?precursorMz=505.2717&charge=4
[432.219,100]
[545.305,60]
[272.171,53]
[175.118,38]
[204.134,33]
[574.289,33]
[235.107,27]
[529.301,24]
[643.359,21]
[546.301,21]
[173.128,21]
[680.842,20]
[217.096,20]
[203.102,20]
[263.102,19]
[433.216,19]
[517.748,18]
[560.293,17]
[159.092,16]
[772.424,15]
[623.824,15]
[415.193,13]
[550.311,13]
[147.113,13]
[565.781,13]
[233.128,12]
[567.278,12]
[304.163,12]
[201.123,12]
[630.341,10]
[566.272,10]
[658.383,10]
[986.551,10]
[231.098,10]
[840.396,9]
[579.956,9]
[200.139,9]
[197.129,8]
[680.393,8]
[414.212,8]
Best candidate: RDYKVDQEIVNIIQER [high, 99%]
PTMs: none; Molecular formula: C87H144N26O29; Monoisotopic mass: 2017.0593 Da; Matched intensity: 44%; Cleavages seen: 8 of 15; From protein: NADH dehydrogenase [ubiquinone] 1 beta subcomplex subunit 10 (NDUFB10, Q02373); Organism: Bos taurus; Neutral mass: 2017.058 Da
Fragment annotation:
* 175.118 = y1
* 304.163 = y2
* 414.212 = y3-H2O
* 415.193 = y3-NH3
* 432.219 = y3
* 517.748 = b8++
* 545.305 = y4
* 565.781 = b9-NH3++
* 574.289 = b9++
* 623.824 = b10++
* 658.383 = y5
* 680.842 = b11++
* 772.424 = y6

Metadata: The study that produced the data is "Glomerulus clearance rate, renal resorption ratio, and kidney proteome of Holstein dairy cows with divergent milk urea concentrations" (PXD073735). Source organism: Bos taurus. Sample conditions: strain: German Holstein; material: kidney cortex and medulla; medium: total mixed ration, 15% crude protein. Cleaved with trypsin. Instrument: Q Exactive HF.